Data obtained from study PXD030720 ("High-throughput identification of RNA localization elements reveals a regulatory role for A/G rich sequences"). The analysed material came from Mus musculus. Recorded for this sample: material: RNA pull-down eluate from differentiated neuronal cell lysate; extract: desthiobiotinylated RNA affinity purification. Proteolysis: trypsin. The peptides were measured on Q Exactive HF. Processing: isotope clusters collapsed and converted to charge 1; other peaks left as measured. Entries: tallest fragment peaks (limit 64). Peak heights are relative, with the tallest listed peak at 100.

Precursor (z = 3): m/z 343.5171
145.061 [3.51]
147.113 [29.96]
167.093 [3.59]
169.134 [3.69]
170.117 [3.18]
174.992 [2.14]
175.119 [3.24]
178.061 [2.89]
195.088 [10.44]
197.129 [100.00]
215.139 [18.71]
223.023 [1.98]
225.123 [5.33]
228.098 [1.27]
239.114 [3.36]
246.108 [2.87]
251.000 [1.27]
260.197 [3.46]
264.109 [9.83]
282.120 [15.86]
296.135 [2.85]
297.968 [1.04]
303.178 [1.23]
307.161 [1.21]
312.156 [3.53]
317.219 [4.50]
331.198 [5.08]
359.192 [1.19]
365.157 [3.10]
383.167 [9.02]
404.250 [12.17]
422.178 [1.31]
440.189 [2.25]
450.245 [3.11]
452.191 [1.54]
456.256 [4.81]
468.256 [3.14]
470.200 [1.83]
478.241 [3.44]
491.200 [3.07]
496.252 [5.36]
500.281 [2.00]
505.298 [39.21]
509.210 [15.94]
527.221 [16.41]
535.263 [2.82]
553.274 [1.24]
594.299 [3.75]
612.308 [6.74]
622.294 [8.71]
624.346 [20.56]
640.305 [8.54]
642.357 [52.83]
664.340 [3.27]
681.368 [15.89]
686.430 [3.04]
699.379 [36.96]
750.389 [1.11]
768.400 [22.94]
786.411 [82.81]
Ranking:
* EISGHTSGIK - 99%
PTMs: none
Molecular formula: C43H73N13O16
Calculated monoisotopic mass: 1027.5298 Da
Precursor mass error: -0.3 ppm
Explained intensity: 64%
Cleavages seen: 8 of 9
Protein: Serine-threonine kinase receptor-associated protein (Strap, Q9Z1Z2)
Location: 138-147
Precursor neutral mass: 1027.529 Da
Order taken from the database: E1-I2
Labelled peaks: SG internal = 145.06 | y1 = 147.11 | GH-CO internal = 167.09 | GH internal = 195.09 | a2 = 215.14 | b2-H2O = 225.12 | TSG-H2O internal = 228.10 | HT internal = 239.11 | TSG internal = 246.11 | y2 = 260.20 | SGH-H2O internal = 264.11 | SGH internal = 282.12 | GHT internal = 296.14 | b3-H2O = 312.16 | y3 = 317.22 | TSGI internal = 359.19 | SGHT internal = 383.17 | y4 = 404.25 | y5 = 505.30 | y6-H2O = 624.35 | y6 = 642.36 | y7-H2O = 681.37 | y7 = 699.38 | y8-H2O = 768.40 | y8 = 786.41